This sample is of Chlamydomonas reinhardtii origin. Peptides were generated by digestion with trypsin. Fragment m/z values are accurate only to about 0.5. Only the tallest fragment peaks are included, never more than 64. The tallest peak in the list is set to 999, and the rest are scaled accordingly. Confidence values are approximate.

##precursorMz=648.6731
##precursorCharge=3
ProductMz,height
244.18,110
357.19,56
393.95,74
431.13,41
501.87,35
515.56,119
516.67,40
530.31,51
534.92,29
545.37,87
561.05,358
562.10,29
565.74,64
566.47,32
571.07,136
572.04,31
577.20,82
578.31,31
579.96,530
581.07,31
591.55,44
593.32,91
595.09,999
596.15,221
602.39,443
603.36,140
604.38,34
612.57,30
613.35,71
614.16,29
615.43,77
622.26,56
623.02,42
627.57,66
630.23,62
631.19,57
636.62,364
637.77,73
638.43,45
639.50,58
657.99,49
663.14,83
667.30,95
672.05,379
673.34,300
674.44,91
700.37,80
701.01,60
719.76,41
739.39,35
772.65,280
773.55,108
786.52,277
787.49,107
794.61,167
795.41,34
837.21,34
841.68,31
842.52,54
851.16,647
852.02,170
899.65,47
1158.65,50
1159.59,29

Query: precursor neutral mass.
Neutral mass = 3 × (m/z − 1.00728) = 1942.997 Da.

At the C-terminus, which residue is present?
Lysine, symbol K.

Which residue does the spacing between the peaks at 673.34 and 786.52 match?
gap=113.18; residue=leucine or isoleucine (L/I); residue mass=113.08

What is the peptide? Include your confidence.
1. SC(cam)RELIQDGVIAGGMIPK [99%]

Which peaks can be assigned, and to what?
244.18: y2 | 501.87: b8 2+ | 530.31: b9 2+ | 545.37: y5 | 571.07: b10-H2O 2+ | 579.96: b10 2+ | 593.32: y12 2+ | 602.39: y6 | 603.36: y6 M+1 | 636.62: b11 2+ | 663.14: b12-H2O 2+ | 672.05: b12 2+ | 673.34: y7 | 674.44: y7 M+1 | 700.37: b13 2+ | 786.52: y8 | 787.49: y8 M+1 | 794.61: b15 2+ | 851.16: b16 2+ | 899.65: b17 2+ | 1158.65: b10 | 1159.59: b10 M+1

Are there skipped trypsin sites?
The count is 1, after R3.